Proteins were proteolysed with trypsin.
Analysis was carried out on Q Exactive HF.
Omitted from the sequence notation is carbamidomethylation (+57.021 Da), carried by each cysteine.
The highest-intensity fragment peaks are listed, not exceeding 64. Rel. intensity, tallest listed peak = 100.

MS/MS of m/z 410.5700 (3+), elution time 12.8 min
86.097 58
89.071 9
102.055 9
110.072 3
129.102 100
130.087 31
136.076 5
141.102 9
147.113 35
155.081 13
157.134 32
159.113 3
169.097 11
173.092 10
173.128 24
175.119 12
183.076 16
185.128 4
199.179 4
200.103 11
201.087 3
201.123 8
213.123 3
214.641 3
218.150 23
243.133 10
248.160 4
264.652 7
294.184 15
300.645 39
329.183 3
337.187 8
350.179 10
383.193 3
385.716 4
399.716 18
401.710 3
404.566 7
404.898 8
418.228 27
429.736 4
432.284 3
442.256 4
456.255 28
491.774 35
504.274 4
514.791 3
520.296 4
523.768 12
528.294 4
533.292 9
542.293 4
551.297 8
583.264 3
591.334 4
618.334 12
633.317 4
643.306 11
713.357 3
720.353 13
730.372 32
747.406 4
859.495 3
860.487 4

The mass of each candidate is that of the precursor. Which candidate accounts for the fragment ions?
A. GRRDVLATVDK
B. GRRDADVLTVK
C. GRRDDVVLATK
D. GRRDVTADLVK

Answer: C
Matched b and y ions per candidate: 5 for A, 4 for B, 10 for C and 4 for D.

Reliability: high
Fragment matches: 147.11 y1, 248.16 y2, 432.28 y4, 243.13 b4++, 300.65 b5++, 350.18 b6++, 399.72 b7++, 456.26 b8++, 491.77 b9++, 542.29 b10++, 129.10 y1-H2O, 130.09 y1-NH3, 583.26 b5-NH3, 533.29 b10-H2O++, 404.57 p-H2O+++, 404.90 p-NH3+++, 86.10 Imm-L/I